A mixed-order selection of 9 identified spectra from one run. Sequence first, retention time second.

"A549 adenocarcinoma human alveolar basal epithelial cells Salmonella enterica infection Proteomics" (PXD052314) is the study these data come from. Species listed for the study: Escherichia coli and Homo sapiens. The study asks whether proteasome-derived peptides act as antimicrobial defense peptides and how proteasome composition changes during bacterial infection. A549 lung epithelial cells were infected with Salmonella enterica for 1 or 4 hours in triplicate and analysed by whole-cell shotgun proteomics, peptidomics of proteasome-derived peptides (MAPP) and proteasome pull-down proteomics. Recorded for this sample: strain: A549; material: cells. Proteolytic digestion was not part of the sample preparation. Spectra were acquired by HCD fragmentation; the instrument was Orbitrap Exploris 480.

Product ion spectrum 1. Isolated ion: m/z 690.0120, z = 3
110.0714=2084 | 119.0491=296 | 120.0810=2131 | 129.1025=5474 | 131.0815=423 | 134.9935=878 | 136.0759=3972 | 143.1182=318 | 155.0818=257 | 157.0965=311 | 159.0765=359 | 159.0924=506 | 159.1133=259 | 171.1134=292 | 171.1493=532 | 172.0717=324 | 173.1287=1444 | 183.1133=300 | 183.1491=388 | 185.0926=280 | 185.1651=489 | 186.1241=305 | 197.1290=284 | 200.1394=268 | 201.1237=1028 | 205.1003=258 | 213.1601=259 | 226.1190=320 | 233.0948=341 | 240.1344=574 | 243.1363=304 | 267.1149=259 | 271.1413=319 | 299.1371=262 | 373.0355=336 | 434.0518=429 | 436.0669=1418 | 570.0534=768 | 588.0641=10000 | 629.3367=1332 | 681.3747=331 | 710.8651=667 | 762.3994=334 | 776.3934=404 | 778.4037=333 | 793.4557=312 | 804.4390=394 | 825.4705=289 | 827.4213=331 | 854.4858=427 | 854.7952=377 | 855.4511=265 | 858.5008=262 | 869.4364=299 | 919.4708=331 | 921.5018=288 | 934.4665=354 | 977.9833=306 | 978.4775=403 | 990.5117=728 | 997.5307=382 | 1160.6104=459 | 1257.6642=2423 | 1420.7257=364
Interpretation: LSGGTTMYPGIADRMQKEI, probability 0.99
Labelled peaks: Imm-Y at 136.0759; a2 at 173.1287; b2-H2O at 183.1133; b2 at 201.1237; b3-H2O at 240.1344; y2-H2O at 243.1363; y11++ at 629.3367; y12++ at 710.8651; y13++ at 776.3934; y6 at 804.4390; y7 at 919.4708; y17++ at 934.4665; y18++ at 977.9833; y18++ isotope at 978.4775; y8 at 990.5117; y10 at 1160.6104; y11 at 1257.6642; y12 at 1420.7257
tR = 58.5 min

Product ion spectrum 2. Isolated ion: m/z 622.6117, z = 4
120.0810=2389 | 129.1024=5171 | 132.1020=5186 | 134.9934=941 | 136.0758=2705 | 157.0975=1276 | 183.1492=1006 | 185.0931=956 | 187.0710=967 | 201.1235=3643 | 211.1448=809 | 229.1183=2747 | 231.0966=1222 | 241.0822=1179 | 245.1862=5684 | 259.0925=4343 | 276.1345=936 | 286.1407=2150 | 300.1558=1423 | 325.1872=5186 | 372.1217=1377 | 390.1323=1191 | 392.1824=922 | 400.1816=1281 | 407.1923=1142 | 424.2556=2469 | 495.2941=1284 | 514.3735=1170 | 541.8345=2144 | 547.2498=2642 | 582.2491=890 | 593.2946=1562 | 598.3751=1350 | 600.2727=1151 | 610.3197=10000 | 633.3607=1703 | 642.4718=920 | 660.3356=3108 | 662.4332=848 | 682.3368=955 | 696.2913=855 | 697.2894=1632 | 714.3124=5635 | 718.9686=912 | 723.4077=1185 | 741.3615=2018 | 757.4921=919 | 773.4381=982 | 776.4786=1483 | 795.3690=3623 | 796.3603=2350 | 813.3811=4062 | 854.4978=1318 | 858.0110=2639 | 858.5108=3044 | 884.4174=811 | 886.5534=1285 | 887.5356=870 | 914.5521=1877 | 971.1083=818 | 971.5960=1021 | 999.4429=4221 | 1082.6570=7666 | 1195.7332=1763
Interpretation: PSSFQLLYDLKLPVEDKIRII, probability 0.99
Labelled peaks: Imm-F at 120.0810; y1 at 132.1020; Imm-Y at 136.0758; a2 at 157.0975; b2 at 185.0931; y2 at 245.1862; LYD internal at 392.1824; y4 at 514.3735; y9++ at 541.8345; b5 at 547.2498; y10++ at 598.3751; y5 at 642.4718; b6 at 660.3356; y11++ at 662.4332; y12++ at 718.9686; y6 at 757.4921; y13++ at 776.4786; y14++ at 858.0110; y14++ isotope at 858.5108; y15++ at 914.5521; y16++ at 971.1083; y9 at 1082.6570; y10 at 1195.7332
tR = 94.0 min

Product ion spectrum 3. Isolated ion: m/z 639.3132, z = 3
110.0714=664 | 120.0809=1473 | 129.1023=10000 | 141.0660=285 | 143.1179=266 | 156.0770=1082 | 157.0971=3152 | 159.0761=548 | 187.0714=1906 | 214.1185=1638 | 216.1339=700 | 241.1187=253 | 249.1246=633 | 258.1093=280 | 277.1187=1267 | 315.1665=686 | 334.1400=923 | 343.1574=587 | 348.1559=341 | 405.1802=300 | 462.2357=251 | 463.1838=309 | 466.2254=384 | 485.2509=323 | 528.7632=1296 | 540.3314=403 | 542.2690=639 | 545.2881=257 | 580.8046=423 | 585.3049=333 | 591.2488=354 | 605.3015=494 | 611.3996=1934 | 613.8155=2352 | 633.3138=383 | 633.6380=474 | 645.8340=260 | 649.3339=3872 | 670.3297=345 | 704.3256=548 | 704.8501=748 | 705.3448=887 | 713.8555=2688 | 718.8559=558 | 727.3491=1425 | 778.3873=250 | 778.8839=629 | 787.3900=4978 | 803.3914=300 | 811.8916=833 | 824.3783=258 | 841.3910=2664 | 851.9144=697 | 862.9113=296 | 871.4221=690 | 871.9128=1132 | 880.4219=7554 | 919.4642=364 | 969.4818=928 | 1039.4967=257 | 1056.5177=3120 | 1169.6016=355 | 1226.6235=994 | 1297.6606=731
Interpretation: GVGEFEAGISKNGQTREH, probability 0.99
Labelled peaks: Imm-H at 110.0714; Imm-F at 120.0809; a2 at 129.1023; y1 at 156.0770; b2 at 157.0971; GE-CO internal at 159.0761; GE internal at 187.0714; b3 at 214.1185; SK internal at 216.1339; EF-CO internal at 249.1246; EAG internal at 258.1093; EF internal at 277.1187; a4 at 315.1665; GEF internal at 334.1400; b4 at 343.1574; FEA internal at 348.1559; FEAG internal at 405.1802; GEFE internal at 463.1838; y8++ at 485.2509; y9++ at 528.7632; y4 at 542.2690; y10++ at 585.3049; y11-NH3++ at 605.3015; y11++ at 613.8155; p-H2O+++ at 633.3138; p-NH3+++ at 633.6380; y12++ at 649.3339; y5 at 670.3297; y13-H2O++ at 704.8501; y13-NH3++ at 705.3448; y13++ at 713.8555; y6 at 727.3491; y14-H2O++ at 778.3873; y14-NH3++ at 778.8839; y14++ at 787.3900; y7 at 841.3910; y15++ at 851.9144; y16-H2O++ at 871.4221; y16++ at 880.4219; y8 at 969.4818; y9-NH3 at 1039.4967; y9 at 1056.5177; y10 at 1169.6016; y11 at 1226.6235; y12 at 1297.6606
tR = 32.1 min

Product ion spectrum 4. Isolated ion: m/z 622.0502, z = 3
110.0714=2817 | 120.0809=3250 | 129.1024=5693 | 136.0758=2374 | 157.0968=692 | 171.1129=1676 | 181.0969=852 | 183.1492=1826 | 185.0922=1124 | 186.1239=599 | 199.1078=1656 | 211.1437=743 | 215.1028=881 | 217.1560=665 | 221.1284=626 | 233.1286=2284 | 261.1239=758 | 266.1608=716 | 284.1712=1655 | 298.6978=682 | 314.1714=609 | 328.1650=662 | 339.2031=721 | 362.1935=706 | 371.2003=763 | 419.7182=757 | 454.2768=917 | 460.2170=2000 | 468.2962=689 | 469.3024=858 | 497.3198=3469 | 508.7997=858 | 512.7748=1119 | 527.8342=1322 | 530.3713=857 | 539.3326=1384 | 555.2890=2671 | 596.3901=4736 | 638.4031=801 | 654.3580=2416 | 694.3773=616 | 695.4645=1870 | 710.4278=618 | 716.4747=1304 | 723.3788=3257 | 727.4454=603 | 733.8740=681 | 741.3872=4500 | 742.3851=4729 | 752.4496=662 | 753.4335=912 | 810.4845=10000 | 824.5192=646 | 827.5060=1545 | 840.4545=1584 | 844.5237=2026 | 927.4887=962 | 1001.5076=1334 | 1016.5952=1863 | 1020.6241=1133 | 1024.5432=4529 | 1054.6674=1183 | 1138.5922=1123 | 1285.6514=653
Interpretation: RAVAVVVDPIQSVKGKVV, probability 0.99
Labelled peaks: y2 at 217.1560; b6++ at 298.6978; VVD internal at 314.1714; PIQ internal at 339.2031; b9++ at 454.2768; b5 at 497.3198; y10++ at 527.8342; y5 at 530.3713; b6 at 596.3901; b7 at 695.4645; y7 at 716.4747; b8 at 810.4845; y8-NH3 at 827.5060; y8 at 844.5237; b10 at 1020.6241; y10 at 1054.6674
tR = 54.2 min

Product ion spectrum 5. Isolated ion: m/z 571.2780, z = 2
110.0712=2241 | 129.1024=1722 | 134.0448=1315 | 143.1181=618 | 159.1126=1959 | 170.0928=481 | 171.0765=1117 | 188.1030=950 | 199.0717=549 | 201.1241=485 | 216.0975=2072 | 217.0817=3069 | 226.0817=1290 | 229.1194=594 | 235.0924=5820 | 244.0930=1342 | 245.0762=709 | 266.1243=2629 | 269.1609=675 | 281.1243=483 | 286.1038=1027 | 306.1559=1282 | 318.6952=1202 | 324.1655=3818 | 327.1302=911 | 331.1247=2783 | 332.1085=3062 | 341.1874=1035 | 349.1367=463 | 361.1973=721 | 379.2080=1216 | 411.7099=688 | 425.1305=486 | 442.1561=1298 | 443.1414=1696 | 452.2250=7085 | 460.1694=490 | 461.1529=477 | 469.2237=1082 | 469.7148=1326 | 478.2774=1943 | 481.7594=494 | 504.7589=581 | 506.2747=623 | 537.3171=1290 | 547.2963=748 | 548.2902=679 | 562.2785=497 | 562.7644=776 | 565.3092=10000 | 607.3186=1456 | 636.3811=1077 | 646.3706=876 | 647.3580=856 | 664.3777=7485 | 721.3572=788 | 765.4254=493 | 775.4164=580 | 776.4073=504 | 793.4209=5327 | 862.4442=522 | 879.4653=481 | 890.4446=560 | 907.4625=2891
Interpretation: SVHQLVENTD, probability 0.99
Labelled peaks: Imm-H at 110.0712; y1 at 134.0448; a2 at 159.1126; NT-CO internal at 188.1030; VE-CO internal at 201.1241; NT internal at 216.0975; y2-H2O at 217.0817; EN-H2O internal at 226.0817; VE internal at 229.1194; y2 at 235.0924; EN internal at 244.0930; HQ internal at 266.1243; b3-H2O at 306.1559; b3 at 324.1655; y3-H2O at 331.1247; y3-NH3 at 332.1085; y3 at 349.1367; HQL internal at 379.2080; b4 at 452.2250; y4-H2O at 460.1694; y4-NH3 at 461.1529; y8-H2O++ at 469.2237; y8-NH3++ at 469.7148; VHQL internal at 478.2774; b9++ at 504.7589; a5 at 537.3171; b5-H2O at 547.2963; p-NH3++ at 562.7644; b5 at 565.3092; a6 at 636.3811; b6-H2O at 646.3706; b6 at 664.3777; a7 at 765.4254; b7-H2O at 775.4164; b7 at 793.4209; a8 at 879.4653; b8-NH3 at 890.4446; b8 at 907.4625
tR = 26.1 min

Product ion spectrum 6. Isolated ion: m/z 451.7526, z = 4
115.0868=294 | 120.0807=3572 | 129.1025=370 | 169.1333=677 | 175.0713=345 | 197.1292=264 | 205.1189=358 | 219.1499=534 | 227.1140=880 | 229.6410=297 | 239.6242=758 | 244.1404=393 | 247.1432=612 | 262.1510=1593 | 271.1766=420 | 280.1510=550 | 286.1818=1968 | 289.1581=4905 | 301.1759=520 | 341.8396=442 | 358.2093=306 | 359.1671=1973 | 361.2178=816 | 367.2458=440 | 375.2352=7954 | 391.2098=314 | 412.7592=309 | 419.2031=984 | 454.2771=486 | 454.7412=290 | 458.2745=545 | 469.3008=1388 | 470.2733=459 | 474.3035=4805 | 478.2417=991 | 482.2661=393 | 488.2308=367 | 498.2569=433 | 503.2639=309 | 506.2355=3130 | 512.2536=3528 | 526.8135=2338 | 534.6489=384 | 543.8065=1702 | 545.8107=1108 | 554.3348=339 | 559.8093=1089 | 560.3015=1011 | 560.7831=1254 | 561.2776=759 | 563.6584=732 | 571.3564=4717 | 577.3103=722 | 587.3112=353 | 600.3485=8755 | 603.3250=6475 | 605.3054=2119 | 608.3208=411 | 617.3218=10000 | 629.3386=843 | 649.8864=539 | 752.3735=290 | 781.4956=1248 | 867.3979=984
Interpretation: DSRFVFDRPLPVSRL, probability 0.99
Labelled peaks: Imm-F at 120.0807; PV-CO internal at 169.1333; a2 at 175.0713; PV internal at 197.1292; FV-CO internal at 219.1499; SR internal at 244.1404; FV internal at 247.1432; y2-NH3 at 271.1766; y5++ at 286.1818; b8+++ at 341.8396; y3-NH3 at 358.2093; b3 at 359.1671; RPL internal at 367.2458; y3 at 375.2352; SRF internal at 391.2098; FDR internal at 419.2031; y8++ at 469.3008; y4 at 474.3035; a4 at 478.2417; b4 at 506.2355; b8++ at 512.2536; y9++ at 526.8135; y13+++ at 534.6489; y5-NH3 at 554.3348; b9++ at 560.7831; y14+++ at 563.6584; y5 at 571.3564; a5 at 577.3103; y10++ at 600.3485; b5 at 605.3054; b10-H2O++ at 608.3208; b10++ at 617.3218; y11++ at 649.8864; b6 at 752.3735; y7 at 781.4956; b7 at 867.3979
tR = 65.4 min

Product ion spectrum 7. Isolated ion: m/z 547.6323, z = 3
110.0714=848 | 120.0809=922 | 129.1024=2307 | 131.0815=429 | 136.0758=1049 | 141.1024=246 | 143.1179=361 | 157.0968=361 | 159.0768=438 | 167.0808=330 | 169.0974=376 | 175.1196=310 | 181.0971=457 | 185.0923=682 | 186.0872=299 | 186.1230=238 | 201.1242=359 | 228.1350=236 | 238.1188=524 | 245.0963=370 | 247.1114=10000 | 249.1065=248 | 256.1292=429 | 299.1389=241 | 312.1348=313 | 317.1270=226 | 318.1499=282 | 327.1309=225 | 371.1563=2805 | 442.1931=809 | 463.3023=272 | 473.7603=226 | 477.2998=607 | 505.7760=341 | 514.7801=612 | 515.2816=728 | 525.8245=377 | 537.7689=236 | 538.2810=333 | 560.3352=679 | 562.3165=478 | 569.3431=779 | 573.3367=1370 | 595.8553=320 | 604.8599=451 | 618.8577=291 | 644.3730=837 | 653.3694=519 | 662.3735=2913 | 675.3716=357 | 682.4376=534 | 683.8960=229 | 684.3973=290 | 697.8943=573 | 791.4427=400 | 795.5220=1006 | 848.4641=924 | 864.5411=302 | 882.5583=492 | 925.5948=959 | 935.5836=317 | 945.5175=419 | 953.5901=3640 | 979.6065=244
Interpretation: GGAKRVIISAPSADAPM, probability 0.99
Labelled peaks: SA-CO internal at 131.0815; AP-CO internal at 141.1024; PS-CO internal at 157.0968; SA internal at 159.0768; PS-H2O internal at 167.0808; AP internal at 169.0974; PS internal at 185.0923; b3 at 186.0872; IS internal at 201.1242; SAP-H2O internal at 238.1188; y2 at 247.1114; SAP internal at 256.1292; y3 at 318.1499; PSAD internal at 371.1563; PSADA internal at 442.1931; b10++ at 477.2998; b11++ at 525.8245; b12-H2O++ at 560.3352; b13-H2O++ at 595.8553; b13++ at 604.8599; b14-H2O++ at 653.3694; b14++ at 662.3735; b7 at 682.4376; b15++ at 697.8943; b8 at 795.5220; b9-H2O at 864.5411; b9 at 882.5583; a10 at 925.5948; b10-H2O at 935.5836; b10 at 953.5901
Another precursor seems to contribute: M[+15.9949]PGFAPLTSR, charge 2, m/z 546.78; its peaks: y1 at 175.1196; b2 at 245.0963; y5 at 573.3367; y6 at 644.3730; y7 at 791.4427; y8 at 848.4641; y9 at 945.5175
tR = 43.5 min

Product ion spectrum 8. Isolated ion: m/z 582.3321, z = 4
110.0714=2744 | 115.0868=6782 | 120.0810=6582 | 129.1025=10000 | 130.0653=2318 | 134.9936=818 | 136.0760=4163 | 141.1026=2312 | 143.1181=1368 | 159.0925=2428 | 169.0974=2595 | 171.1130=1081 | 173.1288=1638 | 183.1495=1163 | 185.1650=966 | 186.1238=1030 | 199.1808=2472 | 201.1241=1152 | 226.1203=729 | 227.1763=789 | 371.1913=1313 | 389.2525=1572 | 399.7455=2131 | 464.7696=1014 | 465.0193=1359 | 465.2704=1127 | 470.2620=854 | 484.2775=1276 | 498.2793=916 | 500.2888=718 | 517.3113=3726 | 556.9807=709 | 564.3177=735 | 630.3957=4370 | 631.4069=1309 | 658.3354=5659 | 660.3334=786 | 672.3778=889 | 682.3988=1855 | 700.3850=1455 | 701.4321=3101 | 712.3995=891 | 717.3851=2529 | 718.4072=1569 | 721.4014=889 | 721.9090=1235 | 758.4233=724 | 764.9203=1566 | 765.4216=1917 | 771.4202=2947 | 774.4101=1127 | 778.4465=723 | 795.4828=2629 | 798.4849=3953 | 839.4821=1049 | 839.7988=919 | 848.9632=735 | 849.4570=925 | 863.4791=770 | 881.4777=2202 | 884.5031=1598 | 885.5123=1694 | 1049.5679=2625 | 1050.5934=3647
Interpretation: GRICLDILKDKWSPALQIRT, probability 0.99
Labelled peaks: Imm-W at 159.0925; y3-H2O++ at 186.1238; y3 at 389.2525; y7++ at 399.7455; y4-NH3 at 500.2888; y4 at 517.3113; b10++ at 564.3177; y5 at 630.3957; b6 at 658.3354; y6 at 701.4321; b12-H2O++ at 712.3995; b12++ at 721.4014; y12++ at 721.9090; b13++ at 764.9203; b13++ isotope at 765.4216; b7 at 771.4202; y13++ at 778.4465; y7 at 798.4849; b15++ at 848.9632; b8 at 884.5031; y8 at 885.5123
tR = 71.0 min

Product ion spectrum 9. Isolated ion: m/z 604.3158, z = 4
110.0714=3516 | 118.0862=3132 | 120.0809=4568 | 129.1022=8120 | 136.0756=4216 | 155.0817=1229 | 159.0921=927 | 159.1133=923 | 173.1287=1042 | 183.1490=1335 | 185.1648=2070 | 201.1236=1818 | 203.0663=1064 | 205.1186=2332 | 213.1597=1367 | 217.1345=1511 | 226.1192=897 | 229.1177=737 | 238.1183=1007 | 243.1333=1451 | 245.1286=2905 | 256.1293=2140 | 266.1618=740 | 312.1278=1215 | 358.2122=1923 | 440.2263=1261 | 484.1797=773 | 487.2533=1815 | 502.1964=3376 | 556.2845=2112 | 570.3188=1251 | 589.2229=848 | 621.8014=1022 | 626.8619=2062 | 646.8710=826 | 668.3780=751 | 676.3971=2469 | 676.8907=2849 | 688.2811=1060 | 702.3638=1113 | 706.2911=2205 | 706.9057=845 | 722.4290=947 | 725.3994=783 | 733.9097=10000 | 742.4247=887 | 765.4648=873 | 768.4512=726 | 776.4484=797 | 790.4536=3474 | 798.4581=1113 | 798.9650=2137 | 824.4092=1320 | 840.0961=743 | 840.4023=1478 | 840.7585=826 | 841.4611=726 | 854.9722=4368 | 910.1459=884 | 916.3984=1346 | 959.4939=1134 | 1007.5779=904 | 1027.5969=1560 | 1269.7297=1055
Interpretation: SSHKYVPRAILVDLEPGTMDSV, probability 0.99
Labelled peaks: Imm-H at 110.0714; y1 at 118.0862; Imm-Y at 136.0756; y2 at 205.1186; PGT-H2O internal at 238.1183; PGT internal at 256.1293; b3 at 312.1278; b4 at 440.2263; PGTMD internal at 502.1964; b10++ at 570.3188; b11++ at 626.8619; b12++ at 676.3971; b6 at 702.3638; b13-NH3++ at 725.3994; b13++ at 733.9097; b14++ at 790.4536; b15++ at 854.9722
tR = 65.1 min